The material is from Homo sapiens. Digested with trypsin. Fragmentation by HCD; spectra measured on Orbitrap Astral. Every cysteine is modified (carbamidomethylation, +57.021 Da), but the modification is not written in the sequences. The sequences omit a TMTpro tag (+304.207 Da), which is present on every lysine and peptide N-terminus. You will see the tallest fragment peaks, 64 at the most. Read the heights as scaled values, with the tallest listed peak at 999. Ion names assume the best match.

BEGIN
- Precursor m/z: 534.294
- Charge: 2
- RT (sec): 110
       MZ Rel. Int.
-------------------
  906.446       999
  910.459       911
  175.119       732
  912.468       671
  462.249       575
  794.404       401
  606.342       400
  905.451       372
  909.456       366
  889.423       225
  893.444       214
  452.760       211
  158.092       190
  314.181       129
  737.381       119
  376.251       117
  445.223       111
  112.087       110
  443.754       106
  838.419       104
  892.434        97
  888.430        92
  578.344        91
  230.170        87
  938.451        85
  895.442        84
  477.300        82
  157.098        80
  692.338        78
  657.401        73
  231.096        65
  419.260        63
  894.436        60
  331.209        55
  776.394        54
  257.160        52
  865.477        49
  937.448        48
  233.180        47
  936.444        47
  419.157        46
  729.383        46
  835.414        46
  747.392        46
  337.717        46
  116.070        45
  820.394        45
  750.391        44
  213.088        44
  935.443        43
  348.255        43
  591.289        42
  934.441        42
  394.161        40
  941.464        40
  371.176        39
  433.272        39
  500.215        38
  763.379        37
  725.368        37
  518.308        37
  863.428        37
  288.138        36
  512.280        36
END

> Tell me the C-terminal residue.
R, that is, arginine.

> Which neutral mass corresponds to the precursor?
From (m/z − 1.00728) × 2 we get 1066.573 Da.

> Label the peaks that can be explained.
[(112.087, "immonium R-NH3"), (158.092, "y(1)-NH3"), (175.119, "y(1)"), (257.160, "y(2)-NH3"), (288.138, "int(MGV)"), (314.181, "y(3)-NH3"), (331.209, "y(3)"), (348.255, "a(1)"), (376.251, "b(1)"), (419.157, "int(TEMG)"), (445.223, "y(4)-NH3"), (462.249, "y(4)"), (477.300, "b(2)"), (578.344, "a(3)"), (591.289, "y(5)"), (606.342, "b(3)"), (692.338, "y(6)"), (737.381, "b(4)"), (776.394, "b(5)-H2O"), (794.404, "b(5)")]

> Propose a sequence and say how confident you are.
{"ATEMGVR": 0.99}

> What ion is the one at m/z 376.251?
The peak at m/z 376.251 belongs to b(1), i.e. the first residue (A), charge 1+.

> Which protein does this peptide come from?
Proline dehydrogenase 1, mitochondrial (PRODH, O43272), residues 370 to 376.

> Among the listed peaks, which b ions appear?
b1, b2, b3, b4 and b5.

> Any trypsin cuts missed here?
The peptide contains none.